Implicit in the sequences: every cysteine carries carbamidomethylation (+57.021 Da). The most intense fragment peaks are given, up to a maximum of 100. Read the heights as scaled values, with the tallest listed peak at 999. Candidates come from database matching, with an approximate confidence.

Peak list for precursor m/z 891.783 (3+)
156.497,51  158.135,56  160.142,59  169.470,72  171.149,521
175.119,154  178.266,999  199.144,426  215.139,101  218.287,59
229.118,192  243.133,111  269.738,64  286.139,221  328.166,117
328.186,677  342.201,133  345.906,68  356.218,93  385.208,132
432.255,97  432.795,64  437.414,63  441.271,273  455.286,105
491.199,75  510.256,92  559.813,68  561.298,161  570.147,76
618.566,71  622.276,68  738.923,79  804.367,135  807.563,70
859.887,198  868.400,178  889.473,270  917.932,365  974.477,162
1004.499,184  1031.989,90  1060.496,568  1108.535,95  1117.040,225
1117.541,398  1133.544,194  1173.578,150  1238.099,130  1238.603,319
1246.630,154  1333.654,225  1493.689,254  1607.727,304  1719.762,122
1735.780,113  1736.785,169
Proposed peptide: VVELLGDIVQNCSLEDSQIEKER [firm]
Mods: only the fixed ones
Calculated monoisotopic mass: 2672.3327 Da
Bonds covered: 18 of 22
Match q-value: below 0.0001
Residues the ladder does not order: S17-I19, K21-E22
Peaks accounted for: 175.119 is y1, 432.255 is y3, 561.298 is y4, 889.473 is y7, 1004.499 is y8, 1133.544 is y9, 1246.630 is y10, 1333.654 is y11, 1493.689 is y12, 1607.727 is y13, 804.367 is y13^2, 1735.780 is y14, 868.400 is y14^2, 917.932 is y15^2, 974.477 is y16^2, 1031.989 is y17^2, 1060.496 is y18^2, 1117.040 is y19^2, 1173.578 is y20^2, 1238.099 is y21^2, 199.144 is b2, 328.186 is b3, 441.271 is b4, 859.887 is y14-17^2, 1108.535 is y19-17^2, 171.149 is a2, 215.139 is EL-28 internal, 229.118 is VE internal, 243.133 is EL internal, 286.139 is LGD internal, 342.201 is VEL internal, 356.218 is ELL internal, 385.208 is GDIV internal, 455.286 is VELL internal, 1117.541 is y19^2 isotope, 1238.603 is y21^2 isotope, 1736.785 is y14 isotope

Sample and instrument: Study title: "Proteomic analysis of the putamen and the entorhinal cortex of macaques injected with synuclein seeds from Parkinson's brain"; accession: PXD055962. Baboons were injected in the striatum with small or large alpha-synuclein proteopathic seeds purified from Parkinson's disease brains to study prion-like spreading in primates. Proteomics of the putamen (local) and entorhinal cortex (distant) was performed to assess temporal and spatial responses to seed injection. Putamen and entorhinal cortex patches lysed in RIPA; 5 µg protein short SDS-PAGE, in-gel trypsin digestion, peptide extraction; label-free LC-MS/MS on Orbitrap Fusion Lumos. Conditions of this sample: organism: Papio (baboon). Digestion of the proteins employed trypsin. Note that the data were acquired on Orbitrap Fusion Lumos with HCD fragmentation.